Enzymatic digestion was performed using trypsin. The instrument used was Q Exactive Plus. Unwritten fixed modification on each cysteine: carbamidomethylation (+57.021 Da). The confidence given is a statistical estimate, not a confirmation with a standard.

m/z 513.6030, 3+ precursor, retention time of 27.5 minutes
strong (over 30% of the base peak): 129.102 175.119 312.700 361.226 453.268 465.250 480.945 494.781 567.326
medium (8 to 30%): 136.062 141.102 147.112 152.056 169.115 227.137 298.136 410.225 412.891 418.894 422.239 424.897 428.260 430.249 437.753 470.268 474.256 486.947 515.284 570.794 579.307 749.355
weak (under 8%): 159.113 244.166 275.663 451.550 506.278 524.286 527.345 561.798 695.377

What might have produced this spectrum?
GRRT(ph)PPVQPPPTR - confident, 99%

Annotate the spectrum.
175.119 [y1]; 470.268 [y4]; 567.326 [y5]; 695.377 [y6]; 494.781 [y9++]; 453.268 [b4-H3PO4]; 227.137 [b4-H3PO4++]; 275.663 [b5-H3PO4++]; 437.753 [b8-H3PO4++]; 480.945 [prec-H3PO4+++]; 422.239 [PPVQ internal]

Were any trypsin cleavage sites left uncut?
Cleavage did not occur after R2 and R3; the total is 2.

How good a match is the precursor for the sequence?
m/z calculated: 513.6032. Resulting error: -0.4 ppm.